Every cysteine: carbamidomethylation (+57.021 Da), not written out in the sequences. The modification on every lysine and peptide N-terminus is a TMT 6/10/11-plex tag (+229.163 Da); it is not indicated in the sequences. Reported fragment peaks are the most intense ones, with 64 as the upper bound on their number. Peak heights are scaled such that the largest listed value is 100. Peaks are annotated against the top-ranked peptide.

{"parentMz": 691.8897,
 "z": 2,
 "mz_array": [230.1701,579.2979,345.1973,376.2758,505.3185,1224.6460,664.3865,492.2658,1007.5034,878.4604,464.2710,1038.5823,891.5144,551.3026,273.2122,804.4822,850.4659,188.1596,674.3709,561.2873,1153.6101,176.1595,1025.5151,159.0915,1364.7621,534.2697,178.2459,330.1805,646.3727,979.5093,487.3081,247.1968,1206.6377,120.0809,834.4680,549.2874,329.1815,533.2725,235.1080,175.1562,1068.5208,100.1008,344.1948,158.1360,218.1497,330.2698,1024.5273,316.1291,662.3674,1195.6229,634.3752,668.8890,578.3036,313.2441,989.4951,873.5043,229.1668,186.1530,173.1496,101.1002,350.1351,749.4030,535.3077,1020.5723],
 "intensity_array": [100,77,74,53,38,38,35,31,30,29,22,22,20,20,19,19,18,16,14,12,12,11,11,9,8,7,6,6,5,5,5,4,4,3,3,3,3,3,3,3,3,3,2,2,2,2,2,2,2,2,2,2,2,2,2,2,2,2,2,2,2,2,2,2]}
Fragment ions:
376.2758: y1
505.3185: y2
804.4822: y4
891.5144: y5
1038.5823: y6
345.1973: b1
492.2658: b2
579.2979: b3
878.4604: b5
1007.5034: b6
487.3081: y2-H2O
873.5043: y5-H2O
1020.5723: y6-H2O
561.2873: b3-H2O
674.3709: b4-H2O
989.4951: b6-H2O
464.2710: a2
551.3026: a3
850.4659: a5
979.5093: a6
235.1080: int FS
316.1291: int WE
534.2697: int FSLW
120.0809: imm(F)
159.0915: imm(W)
230.1701: whole tag
Possible sequences: {"DFSLWEK": "almost certain"}
Mods: only the fixed ones; Chemical formula: C60[13C]8H101N11[15N]2O17; Explained intensity: 73%; Cleavages seen: 5 of 6; Protein: Apolipoprotein B-100 (APOB, P04114); Residues: 3149-3155; Measured neutral mass: 1381.765 Da

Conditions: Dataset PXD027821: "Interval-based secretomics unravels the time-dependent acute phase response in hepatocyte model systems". The origin of the sample is Homo sapiens. Enzymatic digestion was performed using trypsin. Mass spectrometer used: Q Exactive.